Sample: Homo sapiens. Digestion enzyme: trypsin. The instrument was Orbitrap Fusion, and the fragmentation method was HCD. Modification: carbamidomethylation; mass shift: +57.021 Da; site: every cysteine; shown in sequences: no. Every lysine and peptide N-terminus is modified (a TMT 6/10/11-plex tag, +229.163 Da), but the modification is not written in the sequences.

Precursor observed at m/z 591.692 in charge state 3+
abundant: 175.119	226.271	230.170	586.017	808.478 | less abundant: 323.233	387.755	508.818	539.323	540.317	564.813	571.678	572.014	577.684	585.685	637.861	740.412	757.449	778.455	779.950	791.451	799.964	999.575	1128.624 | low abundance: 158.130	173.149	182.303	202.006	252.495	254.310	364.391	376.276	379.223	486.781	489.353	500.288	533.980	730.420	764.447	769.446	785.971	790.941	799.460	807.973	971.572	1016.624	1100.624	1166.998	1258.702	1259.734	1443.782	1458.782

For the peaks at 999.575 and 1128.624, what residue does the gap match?
Subtraction gives 129.049, which matches the residue mass of glutamate (E) (129.043).

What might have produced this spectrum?
LREEIEELKR 0.85; else other 0.15

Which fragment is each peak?
y1+ at 175.119 | intact tag at 230.170 | y3++ at 323.233 | b4++ at 379.223 | y4++ at 387.755 | b6++ at 500.288 | y6++ at 508.818 | b7++ at 564.813 | parent-H2O+++ at 585.685 | parent-NH3+++ at 586.017 | y8++ at 637.861 | b4-NH3+ at 740.412 | b4+ at 757.449 | b9-NH3++ at 791.451 | b9++ at 799.964 | a6+ at 971.572 | b6+ at 999.575 | y6+ at 1016.624 | b7+ at 1128.624

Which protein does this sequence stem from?
General vesicular transport factor p115 (USO1, O60763), residues 735 to 744.

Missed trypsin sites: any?
2, after R2 and K9.

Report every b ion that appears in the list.
b4, b6, b7 and b9.